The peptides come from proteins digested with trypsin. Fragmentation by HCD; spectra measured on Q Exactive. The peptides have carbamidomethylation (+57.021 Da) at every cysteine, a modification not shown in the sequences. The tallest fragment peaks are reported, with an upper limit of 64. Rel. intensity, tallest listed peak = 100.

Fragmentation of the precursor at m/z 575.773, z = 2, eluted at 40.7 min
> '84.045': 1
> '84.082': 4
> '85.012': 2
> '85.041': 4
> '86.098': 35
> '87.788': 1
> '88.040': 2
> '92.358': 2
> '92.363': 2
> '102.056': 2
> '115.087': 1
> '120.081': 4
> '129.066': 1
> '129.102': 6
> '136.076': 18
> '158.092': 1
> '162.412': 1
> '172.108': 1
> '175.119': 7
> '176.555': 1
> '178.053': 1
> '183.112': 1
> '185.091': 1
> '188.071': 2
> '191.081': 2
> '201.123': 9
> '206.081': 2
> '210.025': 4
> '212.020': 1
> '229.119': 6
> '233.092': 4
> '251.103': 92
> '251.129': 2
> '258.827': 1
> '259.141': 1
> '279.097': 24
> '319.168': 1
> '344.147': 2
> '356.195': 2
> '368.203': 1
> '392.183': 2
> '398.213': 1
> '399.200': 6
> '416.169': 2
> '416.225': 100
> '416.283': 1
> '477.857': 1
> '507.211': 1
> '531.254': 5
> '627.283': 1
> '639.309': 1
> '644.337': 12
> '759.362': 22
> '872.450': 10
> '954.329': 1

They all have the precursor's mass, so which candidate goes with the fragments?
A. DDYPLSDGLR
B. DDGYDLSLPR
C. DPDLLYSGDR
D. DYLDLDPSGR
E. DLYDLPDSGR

D, DYLDLDPSGR. Compare the matched b and y ions: 1 for A, 1 for B, 1 for C, 10 for D and 8 for E.

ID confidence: very high
Identified fragments: 175.119 = y1 | 319.168 = y3 | 416.225 = y4 | 531.254 = y5 | 644.337 = y6 | 759.362 = y7 | 872.450 = y8 | 279.097 = b2 | 392.183 = b3 | 507.211 = b4 | 158.092 = y1-NH3 | 398.213 = y4-H2O | 399.200 = y4-NH3 | 88.040 = a1 | 251.103 = a2 | 185.091 = internal-PS | 201.123 = internal-LD-CO | 229.119 = internal-LD | 344.147 = internal-DLD | 86.098 = immonium L/I | 136.076 = immonium Y